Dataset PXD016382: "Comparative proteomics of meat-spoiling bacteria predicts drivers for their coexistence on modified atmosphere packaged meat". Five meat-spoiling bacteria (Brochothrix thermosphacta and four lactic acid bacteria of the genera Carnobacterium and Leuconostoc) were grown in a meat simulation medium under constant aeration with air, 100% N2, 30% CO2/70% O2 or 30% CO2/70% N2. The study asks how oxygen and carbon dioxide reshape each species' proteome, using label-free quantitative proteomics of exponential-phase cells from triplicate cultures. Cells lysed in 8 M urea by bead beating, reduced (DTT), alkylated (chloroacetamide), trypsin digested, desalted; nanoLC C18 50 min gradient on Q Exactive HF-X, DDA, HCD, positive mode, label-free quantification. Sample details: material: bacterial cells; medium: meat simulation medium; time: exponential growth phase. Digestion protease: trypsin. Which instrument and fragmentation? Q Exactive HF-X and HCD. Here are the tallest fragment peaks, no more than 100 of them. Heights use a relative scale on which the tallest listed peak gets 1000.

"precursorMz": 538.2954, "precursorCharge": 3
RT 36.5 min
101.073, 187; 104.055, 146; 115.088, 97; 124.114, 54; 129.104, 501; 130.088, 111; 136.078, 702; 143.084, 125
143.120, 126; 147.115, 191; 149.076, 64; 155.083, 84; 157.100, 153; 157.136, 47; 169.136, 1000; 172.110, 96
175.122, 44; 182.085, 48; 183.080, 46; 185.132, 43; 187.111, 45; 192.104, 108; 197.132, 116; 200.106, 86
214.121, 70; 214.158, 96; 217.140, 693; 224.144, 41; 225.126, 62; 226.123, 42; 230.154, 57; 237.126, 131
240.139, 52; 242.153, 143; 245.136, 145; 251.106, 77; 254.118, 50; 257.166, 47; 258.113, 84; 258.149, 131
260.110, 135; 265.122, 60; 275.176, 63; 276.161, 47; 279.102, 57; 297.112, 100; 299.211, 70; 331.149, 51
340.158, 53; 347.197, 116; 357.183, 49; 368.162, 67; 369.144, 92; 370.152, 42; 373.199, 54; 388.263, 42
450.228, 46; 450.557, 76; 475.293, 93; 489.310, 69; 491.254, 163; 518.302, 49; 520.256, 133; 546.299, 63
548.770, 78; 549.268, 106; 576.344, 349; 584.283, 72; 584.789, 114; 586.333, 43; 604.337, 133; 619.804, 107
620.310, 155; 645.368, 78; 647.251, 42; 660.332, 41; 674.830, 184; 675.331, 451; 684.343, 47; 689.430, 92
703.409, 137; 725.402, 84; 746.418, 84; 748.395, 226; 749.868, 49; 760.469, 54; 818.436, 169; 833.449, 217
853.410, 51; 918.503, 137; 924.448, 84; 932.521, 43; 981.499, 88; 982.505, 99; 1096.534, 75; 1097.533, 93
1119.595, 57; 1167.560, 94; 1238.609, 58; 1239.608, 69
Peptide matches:
  YTTKTEEAISTLQK - very high, 99%
Modifications: none; Error: +17.8 ppm; Matched intensity: 25%; Cleavages seen: 10 of 13; Order not fixed by the main ion series: T3-K4, T5-E7
Fragment ions: [(101.07, "imm Q"), (129.10, "y1-H2O+"), (130.09, "y1-NH3+"), (136.08, "imm Y"), (147.12, "y1+"), (237.13, "a2+"), (257.17, "y2-H2O+"), (258.15, "y2-NH3+"), (265.12, "b2+"), (275.18, "y2+"), (388.26, "y3+"), (489.31, "y4+"), (576.34, "y5+"), (689.43, "y6+"), (725.40, "y13++"), (760.47, "y7+"), (853.41, "b7+"), (924.45, "b8+"), (1119.60, "y10+")]
Further peaks fit a co-eluting peptide: LMQAADYDVEKAEK [z=3] - b2+ 245.14, y2+ 276.16, y3+ 347.20, b3+ 373.20, y4+ 475.29, y5+ 604.34, y6+ 703.41, y7+ 818.44, y8+ 981.50, y9+ 1096.53, y11+ 1238.61